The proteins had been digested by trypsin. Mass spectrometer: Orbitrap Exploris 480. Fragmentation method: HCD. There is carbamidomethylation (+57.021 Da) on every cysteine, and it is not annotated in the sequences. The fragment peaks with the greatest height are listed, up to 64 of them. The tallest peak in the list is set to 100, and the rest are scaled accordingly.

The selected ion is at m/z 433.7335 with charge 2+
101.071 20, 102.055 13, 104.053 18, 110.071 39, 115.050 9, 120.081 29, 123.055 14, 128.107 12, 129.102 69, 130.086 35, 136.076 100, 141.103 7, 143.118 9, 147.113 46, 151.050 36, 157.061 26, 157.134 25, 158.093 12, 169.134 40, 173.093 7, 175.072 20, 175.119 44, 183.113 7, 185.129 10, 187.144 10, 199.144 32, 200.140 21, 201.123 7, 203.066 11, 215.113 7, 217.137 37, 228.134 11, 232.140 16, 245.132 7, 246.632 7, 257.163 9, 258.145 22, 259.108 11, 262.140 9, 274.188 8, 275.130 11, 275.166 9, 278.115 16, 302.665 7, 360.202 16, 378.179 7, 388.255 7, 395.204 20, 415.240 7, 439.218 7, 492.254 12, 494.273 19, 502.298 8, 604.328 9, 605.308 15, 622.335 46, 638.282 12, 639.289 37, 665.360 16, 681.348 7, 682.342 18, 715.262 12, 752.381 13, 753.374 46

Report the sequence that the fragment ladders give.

The precursor appears at m/z 433.7335 with charge 2+; its neutral mass is 865.452 Da.

From a start of water plus a proton (19.018), the y ions read from the C-terminal end:
y1 175.119: +156.101 = R
y2 232.140: +57.021 = G
y3 395.204: +163.064 = Y
y4 494.273: +99.069 = V
y5 622.335: +128.062 = Q
y6 753.374: +131.039 = M
Beyond the last y ion, up to the whole peptide (MH+): 113.09 = L/I

With a calculated mass of 865.448 Da, IMQVYGR is the matched peptide. Telling L from I takes more than these masses.

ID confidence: 99%
Ion assignments: 136.076 = Imm-Y, 753.374 = y6, 622.335 = y5, 175.119 = y1, 217.137 = a2, 101.071 = Imm-Q, 395.204 = y3, 494.273 = y4, 104.053 = Imm-M, 232.140 = y2, 605.308 = y5-NH3, 158.093 = y1-NH3, 245.132 = b2, 215.113 = y2-NH3, 378.179 = y3-NH3